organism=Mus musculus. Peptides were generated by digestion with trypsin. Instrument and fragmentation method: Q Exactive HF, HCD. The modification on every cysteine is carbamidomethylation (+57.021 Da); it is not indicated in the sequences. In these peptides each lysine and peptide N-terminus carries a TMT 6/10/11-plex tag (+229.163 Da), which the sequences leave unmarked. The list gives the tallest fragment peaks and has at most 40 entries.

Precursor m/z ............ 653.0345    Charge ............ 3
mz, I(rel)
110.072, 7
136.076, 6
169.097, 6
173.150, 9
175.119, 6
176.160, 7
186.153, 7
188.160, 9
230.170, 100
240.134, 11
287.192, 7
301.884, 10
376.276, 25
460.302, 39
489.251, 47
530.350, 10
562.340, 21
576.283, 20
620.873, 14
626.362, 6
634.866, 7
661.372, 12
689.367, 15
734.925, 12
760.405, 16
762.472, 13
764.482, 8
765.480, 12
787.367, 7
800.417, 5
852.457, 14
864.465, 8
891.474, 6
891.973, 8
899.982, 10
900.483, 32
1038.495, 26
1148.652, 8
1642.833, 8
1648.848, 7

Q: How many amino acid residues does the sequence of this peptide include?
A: Length: 12 residues.

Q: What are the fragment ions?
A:
mz,ion
136.076,Imm-Y
230.170,tag ion
287.192,b1
376.276,y1
460.302,y4(2+)
489.251,b3
562.340,y3
576.283,b4
634.866,y7(2+)
661.372,a5
689.367,b5
734.925,y9(2+)
760.405,b6
1038.495,b8

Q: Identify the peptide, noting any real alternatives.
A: GSDSIAYDKGEK [99%]

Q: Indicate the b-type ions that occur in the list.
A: b1, b3, b4, b5, b6 and b8.

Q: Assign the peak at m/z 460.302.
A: What appears at m/z 460.302 is y4(2+), namely the last 4 residues (KGEK), charge 2+.